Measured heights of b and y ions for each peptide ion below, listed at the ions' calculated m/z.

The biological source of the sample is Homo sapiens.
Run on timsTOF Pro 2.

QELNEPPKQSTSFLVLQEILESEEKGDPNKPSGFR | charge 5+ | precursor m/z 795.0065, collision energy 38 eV
258.108;53 <b2>
371.193;55 <b3>
451.746;79 <y8(2+)>
466.241;80 <y4>
509.259;98 <y9(2+)>
563.294;21 <y5>
576.288;66 <b10(2+)>
601.817;67 <y11(2+)>
614.278;39 <b5>
666.339;54 <y12(2+)>
711.331;29 <b6>
774.376;63 <y14(2+)>
800.404;28 <b14(2+)>
838.897;88 <y15(2+)>
895.439;64 <y16(2+)>
902.484;59 <y8>
936.479;25 <b8>
951.981;41 <y17(2+)>
970.510;79 <b17(2+)>
1016.503;100 <y18(2+)>
1017.511;50 <y9>
1074.533;46 <y10>
1080.532;37 <y19(2+)>
1137.074;50 <y20(2+)>
1243.150;85 <y22(2+)>

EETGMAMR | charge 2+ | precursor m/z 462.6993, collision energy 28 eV
259.092;100 <b2>
508.237;83 <y4>
565.258;45 <y5>
666.306;71 <y6>
795.349;17 <y7>

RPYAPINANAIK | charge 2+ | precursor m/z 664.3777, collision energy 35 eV
254.161;75 <b2>
260.197;70 <y2>
331.234;83 <y3>
445.277;100 <y4>
488.262;43 <b4>
630.357;72 <y6>
743.441;90 <y7>
812.441;36 <b7>
997.521;43 <b9>
1068.558;44 <b10>
1171.647;44 <y11>

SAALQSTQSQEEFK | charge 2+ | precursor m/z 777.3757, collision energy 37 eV
343.198;49 <b4>
471.256;56 <b5>
552.266;53 <y4>
558.288;48 <b6>
680.325;32 <y5>
767.357;38 <y6>
787.394;46 <b8>
874.427;100 <b9>
996.463;45 <y8>
1083.495;60 <y9>
1211.554;54 <y10>

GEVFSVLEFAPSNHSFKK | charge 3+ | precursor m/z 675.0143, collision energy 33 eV
286.140;55 <b3>
422.276;48 <y3>
433.208;25 <b4>
472.751;52 <y8(2+)>
508.270;40 <y9(2+)>
520.240;63 <b5>
581.804;50 <y10(2+)>
646.325;77 <y11(2+)>
646.367;48 <y5>
702.867;53 <y12(2+)>
732.393;30 <b7>
752.401;37 <y13(2+)>
760.410;27 <y6>
795.917;74 <y14(2+)>
847.442;32 <y7>
869.452;63 <y15(2+)>
918.986;100 <y16(2+)>
944.495;24 <y8>
1015.532;34 <y9>
1162.600;49 <y10>
1291.643;55 <y11>

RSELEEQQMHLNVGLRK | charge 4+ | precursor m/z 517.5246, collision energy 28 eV
373.183;51 <b3>
400.261;74 <y7(2+)>
468.791;47 <y8(2+)>
473.319;43 <y4>
486.267;32 <b4>
572.388;17 <y5>
598.340;43 <y10(2+)>
615.310;100 <b5>
634.788;49 <b10(2+)>
662.369;49 <y11(2+)>
686.431;24 <y6>
726.891;26 <y12(2+)>
744.352;59 <b6>
791.412;50 <y13(2+)>
799.515;39 <y7>
936.574;29 <y8>
1000.469;35 <b8>

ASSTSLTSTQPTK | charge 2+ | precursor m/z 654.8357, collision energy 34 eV
345.213;100 <y3>
574.320;66 <y5>
648.320;49 <b7>
661.352;66 <y6>
762.399;22 <y7>
875.483;86 <y8>
962.515;86 <y9>
1063.563;75 <y10>
1150.595;61 <y11>

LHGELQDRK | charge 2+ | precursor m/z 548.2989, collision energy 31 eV
251.150;100 <b2>
303.214;44 <y2>
308.172;48 <b3>
550.298;60 <b5>
659.383;12 <y5>
788.426;25 <y6>
845.448;94 <y7>

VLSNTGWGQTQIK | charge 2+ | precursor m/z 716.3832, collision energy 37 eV
515.282;100 <b5>
617.362;35 <y5>
674.383;85 <y6>
860.462;74 <y7>
917.484;68 <y8>
943.463;87 <b9>
1018.532;56 <y9>
1132.575;35 <y10>
1219.607;41 <y11>
1285.654;60 <b12>

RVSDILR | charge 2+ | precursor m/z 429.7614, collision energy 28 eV
256.177;34 <b2>
343.209;41 <b3>
401.287;36 <y3>
458.236;100 <b4>
571.320;34 <b5>
603.346;27 <y5>
684.404;39 <b6>
702.414;23 <y6>

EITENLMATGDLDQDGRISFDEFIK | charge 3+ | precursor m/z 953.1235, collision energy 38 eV
407.265;67 <y3>
473.224;34 <b4>
536.308;29 <y4>
587.267;20 <b5>
700.351;70 <b6>
727.867;100 <y12(2+)>
831.392;34 <b7>
841.923;66 <y14(2+)>
902.429;35 <b8>
978.471;69 <y17(2+)>
1003.477;30 <b9>
1013.989;46 <y18(2+)>
1079.510;81 <y19(2+)>
1136.052;87 <y20(2+)>
1175.525;69 <b11>
1193.073;65 <y21(2+)>
1257.594;54 <y22(2+)>
1531.694;31 <b14>

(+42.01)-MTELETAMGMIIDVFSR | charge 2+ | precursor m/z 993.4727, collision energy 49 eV
404.149;85 <b3>
517.233;12 <b4>
736.399;79 <y6>
949.401;62 <b8>
1137.463;89 <b10>
1168.585;100 <y10>
1239.622;59 <y11>

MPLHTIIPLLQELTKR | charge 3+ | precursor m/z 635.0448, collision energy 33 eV
444.269;24 <y7(2+)>
452.260;53 <b8(2+)>
508.802;40 <b9(2+)>
517.346;100 <y4>
549.338;64 <y9(2+)>
580.291;36 <b5>
629.373;51 <b11(2+)>
646.388;59 <y5>
662.422;28 <y11(2+)>
693.375;36 <b6>
774.447;37 <y6>
781.475;57 <y13(2+)>
806.459;60 <b7>
887.531;48 <y7>
1000.615;28 <y8>
1016.596;34 <b9>
1097.668;39 <y9>
1129.680;37 <b10>
1210.752;17 <y10>